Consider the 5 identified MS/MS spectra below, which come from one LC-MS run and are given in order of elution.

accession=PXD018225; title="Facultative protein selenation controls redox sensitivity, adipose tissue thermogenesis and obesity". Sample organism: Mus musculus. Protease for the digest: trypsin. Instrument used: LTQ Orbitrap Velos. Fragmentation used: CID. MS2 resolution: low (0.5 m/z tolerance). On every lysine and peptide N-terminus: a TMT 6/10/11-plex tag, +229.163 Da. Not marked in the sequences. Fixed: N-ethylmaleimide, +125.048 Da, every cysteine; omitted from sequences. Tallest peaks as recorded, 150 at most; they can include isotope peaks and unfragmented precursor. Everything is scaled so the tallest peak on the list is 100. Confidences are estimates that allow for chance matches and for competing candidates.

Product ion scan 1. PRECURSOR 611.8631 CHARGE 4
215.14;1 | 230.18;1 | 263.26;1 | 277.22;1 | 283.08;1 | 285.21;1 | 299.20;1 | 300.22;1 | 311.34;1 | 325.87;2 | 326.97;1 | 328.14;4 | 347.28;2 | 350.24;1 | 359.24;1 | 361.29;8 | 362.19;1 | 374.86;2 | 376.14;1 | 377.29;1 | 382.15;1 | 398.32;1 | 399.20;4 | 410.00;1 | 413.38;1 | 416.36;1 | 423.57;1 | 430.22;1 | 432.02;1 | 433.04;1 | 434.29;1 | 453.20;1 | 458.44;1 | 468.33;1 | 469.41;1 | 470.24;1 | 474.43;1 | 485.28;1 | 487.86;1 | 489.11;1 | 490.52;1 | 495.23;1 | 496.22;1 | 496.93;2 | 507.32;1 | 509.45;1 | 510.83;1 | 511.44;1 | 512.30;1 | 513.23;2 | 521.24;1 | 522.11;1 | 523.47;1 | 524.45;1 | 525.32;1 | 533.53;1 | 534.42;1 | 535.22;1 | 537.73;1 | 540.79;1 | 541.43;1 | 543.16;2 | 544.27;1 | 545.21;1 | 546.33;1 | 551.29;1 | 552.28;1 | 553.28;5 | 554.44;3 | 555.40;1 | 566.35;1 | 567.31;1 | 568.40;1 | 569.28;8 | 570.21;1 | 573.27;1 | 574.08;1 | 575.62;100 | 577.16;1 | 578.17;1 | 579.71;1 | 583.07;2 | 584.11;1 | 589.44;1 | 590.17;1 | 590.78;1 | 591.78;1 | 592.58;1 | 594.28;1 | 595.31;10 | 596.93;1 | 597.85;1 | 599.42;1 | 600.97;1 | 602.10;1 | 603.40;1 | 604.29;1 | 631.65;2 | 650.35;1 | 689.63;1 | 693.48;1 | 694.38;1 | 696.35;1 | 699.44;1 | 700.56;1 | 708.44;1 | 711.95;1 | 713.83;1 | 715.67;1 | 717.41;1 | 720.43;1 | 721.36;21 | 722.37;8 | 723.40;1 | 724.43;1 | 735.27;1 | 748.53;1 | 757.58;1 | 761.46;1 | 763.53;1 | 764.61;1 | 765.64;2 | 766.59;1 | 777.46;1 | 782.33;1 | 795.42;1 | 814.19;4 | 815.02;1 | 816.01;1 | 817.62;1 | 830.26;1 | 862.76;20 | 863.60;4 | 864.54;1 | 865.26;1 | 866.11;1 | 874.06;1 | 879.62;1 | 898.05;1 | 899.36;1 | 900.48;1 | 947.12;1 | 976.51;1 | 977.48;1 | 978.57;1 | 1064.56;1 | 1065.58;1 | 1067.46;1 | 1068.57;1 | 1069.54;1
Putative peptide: EGHPAPPPVKPPPSPVNIR (strong)
Marked peaks:
361.29 b5^2
399.20 b2-17
553.28 b3
575.62 y14^3
631.65 y16^3
721.36 b5
722.37 b5 M+1
814.19 y13^2
862.76 y14^2

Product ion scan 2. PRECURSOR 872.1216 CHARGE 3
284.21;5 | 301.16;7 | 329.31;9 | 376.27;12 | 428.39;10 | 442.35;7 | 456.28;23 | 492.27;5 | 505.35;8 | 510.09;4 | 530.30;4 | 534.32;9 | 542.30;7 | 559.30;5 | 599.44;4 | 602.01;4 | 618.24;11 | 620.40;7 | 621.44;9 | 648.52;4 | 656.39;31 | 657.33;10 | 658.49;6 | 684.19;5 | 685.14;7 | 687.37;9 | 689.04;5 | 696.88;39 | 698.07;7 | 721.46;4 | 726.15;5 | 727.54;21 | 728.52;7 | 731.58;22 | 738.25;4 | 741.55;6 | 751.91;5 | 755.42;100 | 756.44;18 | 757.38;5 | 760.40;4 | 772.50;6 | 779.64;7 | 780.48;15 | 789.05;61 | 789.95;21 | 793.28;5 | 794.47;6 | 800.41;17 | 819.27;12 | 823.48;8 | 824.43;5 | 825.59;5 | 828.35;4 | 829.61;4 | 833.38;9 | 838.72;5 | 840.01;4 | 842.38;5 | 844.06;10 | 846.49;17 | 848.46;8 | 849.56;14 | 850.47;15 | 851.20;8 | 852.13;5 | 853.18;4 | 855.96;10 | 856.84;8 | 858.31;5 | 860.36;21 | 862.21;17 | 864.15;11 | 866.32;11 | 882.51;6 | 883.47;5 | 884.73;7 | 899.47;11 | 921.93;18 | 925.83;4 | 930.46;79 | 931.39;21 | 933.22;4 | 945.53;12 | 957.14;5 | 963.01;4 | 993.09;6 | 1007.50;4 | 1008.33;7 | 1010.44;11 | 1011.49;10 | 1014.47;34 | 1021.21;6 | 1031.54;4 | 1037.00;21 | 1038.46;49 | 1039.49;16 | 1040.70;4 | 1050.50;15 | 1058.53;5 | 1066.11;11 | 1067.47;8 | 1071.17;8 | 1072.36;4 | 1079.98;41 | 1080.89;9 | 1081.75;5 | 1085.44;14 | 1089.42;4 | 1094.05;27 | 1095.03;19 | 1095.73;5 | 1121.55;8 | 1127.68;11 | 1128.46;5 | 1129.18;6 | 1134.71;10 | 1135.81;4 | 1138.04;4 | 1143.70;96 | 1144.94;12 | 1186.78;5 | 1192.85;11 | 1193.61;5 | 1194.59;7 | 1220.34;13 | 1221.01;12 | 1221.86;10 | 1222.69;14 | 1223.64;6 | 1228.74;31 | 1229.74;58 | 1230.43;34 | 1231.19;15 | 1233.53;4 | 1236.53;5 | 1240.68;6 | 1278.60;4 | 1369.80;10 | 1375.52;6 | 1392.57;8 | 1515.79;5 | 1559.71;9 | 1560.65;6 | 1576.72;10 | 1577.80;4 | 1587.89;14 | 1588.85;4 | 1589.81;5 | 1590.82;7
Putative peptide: VVNGGVPWPSPCPSPSSRPPSR (very strong)
Marked peaks:
329.31 b1
428.39 b2
456.28 y4
534.32 y10^2
542.30 b3
599.44 b4
648.52 y11^2
656.39 b5
657.33 b5 M+1
696.88 y12^2
755.42 b6
756.44 b6 M+1
789.05 y14^2
930.46 y16^2
1037.00 y19^2
1038.46 b8
1039.49 b8 M+1
1050.50 y10-17
1067.47 y10
1079.98 b18^2
1094.05 y20^2
1134.71 y21-18^2
1143.70 y21^2
1221.01 b21^2
1222.69 b10
1223.64 b10 M+1
1392.57 y12
1576.72 y14
1577.80 y14 M+1

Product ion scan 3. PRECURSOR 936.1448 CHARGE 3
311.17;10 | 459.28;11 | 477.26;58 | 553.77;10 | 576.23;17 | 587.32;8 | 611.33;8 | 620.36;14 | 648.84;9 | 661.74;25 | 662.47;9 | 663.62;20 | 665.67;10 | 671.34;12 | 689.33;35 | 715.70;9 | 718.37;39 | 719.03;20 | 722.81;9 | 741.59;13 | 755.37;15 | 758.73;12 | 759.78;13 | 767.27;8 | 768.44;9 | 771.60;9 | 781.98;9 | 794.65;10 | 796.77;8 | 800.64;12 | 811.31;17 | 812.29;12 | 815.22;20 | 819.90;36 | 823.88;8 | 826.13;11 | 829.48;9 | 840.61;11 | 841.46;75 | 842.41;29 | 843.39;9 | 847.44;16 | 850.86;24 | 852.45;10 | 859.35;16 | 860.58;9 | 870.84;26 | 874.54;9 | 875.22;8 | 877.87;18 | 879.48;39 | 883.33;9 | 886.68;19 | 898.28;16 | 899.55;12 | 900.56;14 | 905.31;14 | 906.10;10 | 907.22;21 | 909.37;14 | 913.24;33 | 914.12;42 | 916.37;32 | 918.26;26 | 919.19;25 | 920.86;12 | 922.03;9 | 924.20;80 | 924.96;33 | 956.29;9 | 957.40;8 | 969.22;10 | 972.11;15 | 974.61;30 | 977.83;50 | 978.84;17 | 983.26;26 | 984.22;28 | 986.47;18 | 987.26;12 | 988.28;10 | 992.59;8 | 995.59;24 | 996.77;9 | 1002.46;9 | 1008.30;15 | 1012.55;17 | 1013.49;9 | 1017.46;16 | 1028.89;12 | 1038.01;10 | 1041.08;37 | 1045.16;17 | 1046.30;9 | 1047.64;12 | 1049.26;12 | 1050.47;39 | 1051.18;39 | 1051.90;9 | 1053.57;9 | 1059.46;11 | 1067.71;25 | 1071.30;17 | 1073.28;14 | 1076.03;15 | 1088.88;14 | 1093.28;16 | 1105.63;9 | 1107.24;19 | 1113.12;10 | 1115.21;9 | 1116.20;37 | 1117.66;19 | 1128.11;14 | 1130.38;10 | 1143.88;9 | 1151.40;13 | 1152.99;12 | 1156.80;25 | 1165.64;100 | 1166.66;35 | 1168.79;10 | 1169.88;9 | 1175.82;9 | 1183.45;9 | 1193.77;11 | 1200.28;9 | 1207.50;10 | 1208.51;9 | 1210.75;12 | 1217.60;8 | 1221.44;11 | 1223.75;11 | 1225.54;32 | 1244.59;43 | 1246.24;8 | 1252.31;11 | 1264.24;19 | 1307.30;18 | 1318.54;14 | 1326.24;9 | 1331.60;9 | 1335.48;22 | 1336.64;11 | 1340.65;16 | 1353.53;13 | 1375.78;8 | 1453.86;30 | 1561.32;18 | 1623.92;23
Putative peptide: VLGCNPGPM(+15.99)TLQGTNTYLVGTGSR (strong)
Marked peaks:
477.26 y5
576.23 y6
689.33 y7
819.90 b13^2
841.46 b5
842.41 b5 M+1
852.45 y8
977.83 b16^2
995.59 b7
996.77 b7 M+1
1050.47 b17-18^2 or y10-17
1067.71 y10
1116.20 b18^2
1165.64 b19^2
1168.79 y11
1225.54 y12
1244.59 b21^2
1340.65 b10
1453.86 b11

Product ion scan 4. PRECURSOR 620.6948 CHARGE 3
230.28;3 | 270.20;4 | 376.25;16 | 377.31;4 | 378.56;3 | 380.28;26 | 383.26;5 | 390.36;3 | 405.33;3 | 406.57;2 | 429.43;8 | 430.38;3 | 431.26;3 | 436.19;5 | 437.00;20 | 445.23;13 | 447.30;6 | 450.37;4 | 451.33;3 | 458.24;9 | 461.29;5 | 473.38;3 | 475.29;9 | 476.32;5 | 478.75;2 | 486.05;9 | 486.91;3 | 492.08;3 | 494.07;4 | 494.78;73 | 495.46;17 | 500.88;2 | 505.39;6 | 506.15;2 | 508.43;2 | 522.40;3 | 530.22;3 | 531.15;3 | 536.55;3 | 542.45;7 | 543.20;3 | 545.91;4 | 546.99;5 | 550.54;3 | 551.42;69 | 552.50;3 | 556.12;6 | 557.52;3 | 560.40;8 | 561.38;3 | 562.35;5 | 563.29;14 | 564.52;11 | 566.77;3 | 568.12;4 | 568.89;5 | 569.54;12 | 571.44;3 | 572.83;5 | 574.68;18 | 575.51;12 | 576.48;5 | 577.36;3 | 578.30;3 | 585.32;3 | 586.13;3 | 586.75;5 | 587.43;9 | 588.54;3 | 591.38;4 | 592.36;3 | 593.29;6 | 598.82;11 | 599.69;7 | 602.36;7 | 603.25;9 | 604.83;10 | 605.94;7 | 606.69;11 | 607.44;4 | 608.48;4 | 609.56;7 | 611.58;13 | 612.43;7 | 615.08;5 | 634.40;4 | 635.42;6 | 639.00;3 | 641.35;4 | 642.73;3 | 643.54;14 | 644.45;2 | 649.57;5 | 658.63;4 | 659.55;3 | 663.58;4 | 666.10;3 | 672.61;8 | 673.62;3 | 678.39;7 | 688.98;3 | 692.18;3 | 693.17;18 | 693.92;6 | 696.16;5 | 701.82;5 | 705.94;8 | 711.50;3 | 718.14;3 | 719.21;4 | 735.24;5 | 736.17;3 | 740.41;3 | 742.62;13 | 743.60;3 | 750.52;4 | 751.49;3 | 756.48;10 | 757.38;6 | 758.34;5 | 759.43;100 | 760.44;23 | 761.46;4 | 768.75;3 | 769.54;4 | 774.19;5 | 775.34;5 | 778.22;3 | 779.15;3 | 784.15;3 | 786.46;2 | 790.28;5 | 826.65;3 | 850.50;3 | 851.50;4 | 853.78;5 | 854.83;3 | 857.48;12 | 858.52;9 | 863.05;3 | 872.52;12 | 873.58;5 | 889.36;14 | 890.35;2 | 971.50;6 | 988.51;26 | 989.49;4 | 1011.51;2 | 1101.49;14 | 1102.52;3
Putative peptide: QLADTMVLPVIQFR (very strong)
Marked peaks:
437.00 y7^2
445.23 b6^2
494.78 b7^2
551.42 b8^2
563.29 y4
759.43 y6
760.44 y6 M+1
872.52 y7
873.58 y7 M+1
889.36 b6
890.35 b6 M+1
988.51 b7
989.49 b7 M+1
1101.49 b8

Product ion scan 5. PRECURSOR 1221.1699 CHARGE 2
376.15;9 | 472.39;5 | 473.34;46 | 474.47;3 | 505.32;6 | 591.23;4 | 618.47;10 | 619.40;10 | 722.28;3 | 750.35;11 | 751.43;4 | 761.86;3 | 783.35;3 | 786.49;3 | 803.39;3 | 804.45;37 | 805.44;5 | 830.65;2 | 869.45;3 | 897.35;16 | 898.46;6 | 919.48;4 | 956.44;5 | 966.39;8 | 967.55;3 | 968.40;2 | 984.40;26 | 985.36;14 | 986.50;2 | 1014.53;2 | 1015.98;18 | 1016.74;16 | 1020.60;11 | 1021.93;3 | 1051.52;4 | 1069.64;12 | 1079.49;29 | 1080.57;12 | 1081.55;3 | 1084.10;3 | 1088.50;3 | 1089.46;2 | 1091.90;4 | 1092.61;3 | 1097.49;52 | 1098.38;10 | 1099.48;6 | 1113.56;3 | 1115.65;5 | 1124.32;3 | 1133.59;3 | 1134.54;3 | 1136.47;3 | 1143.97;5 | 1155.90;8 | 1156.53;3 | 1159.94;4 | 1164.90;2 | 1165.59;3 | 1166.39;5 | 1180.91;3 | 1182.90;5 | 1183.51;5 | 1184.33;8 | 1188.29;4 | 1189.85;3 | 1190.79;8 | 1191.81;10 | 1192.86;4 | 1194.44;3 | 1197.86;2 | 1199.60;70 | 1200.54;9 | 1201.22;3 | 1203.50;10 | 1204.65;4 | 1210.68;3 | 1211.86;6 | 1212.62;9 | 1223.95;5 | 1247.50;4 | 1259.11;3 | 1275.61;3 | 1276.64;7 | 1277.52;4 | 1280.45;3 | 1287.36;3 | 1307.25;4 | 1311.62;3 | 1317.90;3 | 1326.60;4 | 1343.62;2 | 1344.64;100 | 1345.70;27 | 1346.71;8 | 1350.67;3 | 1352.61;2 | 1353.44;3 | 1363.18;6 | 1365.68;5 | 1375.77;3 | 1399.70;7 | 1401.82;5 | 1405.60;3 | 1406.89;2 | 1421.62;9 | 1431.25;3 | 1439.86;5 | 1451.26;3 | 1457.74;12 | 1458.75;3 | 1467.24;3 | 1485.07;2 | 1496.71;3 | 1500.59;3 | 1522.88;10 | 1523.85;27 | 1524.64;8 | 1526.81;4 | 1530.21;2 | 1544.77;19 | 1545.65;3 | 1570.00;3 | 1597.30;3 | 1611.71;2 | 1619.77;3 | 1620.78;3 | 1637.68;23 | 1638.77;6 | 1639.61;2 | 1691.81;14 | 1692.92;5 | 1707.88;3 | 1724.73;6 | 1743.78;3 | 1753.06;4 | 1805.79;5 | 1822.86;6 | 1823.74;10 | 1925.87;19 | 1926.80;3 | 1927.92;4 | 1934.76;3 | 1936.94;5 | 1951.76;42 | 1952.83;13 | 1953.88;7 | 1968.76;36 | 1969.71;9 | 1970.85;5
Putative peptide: QNFMFSLPNITDSVIEK (very strong)
Marked peaks:
376.15 y1
505.32 y2
591.23 a3
618.47 y3
722.28 a4
750.35 b4
751.43 b4 M+1
786.49 y5-18
804.45 y5
805.44 y5 M+1
869.45 a5
897.35 b5
898.46 b5 M+1
919.48 y6
956.44 a6
966.39 b6-18
967.55 b6-18 M+1
984.40 b6
985.36 b6 M+1
1020.60 y7
1079.49 b7-18
1080.57 b7-18 M+1
1097.49 b7
1098.38 b7 M+1
1115.65 y8-18
1133.59 y8
1194.44 b8
1344.64 y10
1345.70 y10 M+1
1421.62 b10
1457.74 y11
1458.75 y11 M+1
1522.88 b11
1526.81 y12-18
1544.77 y12
1545.65 y12 M+1
1619.77 b12-18
1637.68 b12
1638.77 b12 M+1
1691.81 y13
1692.92 y13 M+1
1724.73 b13
1822.86 y14
1823.74 b14
1936.94 b15